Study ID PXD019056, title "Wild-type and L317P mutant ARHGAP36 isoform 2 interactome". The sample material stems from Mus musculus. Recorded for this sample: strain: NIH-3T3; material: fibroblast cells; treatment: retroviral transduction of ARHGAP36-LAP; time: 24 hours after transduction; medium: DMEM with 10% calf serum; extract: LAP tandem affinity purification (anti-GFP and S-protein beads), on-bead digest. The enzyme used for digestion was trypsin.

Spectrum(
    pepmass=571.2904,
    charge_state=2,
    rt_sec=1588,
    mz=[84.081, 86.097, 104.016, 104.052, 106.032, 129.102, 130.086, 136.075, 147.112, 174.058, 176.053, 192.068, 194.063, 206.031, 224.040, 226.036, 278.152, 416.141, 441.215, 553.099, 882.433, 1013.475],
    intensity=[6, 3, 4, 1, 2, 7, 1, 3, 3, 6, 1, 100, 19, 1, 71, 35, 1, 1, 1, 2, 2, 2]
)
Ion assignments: y_1 147.112, y_2 278.152, y_3 441.215, y_7 882.433, y_8 1013.475, y_1-H2O 129.102, y_1-NH3 130.086, Imm-K-NH3 84.081, Imm-L/I 86.097, Imm-M 104.052, Imm-Y 136.075
Ranking:
* KMAQELYMK (confidence 0.90)
Elemental formula: C50H84N12O14S2; Precursor error: -0.8 ppm; Intensity explained: 11%; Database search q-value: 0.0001; Protein: Eukaryotic translation initiation factor 3 subunit B (Eif3b, Q8JZQ9); Protein positions: 751-759; Precursor neutral mass: 1140.566 Da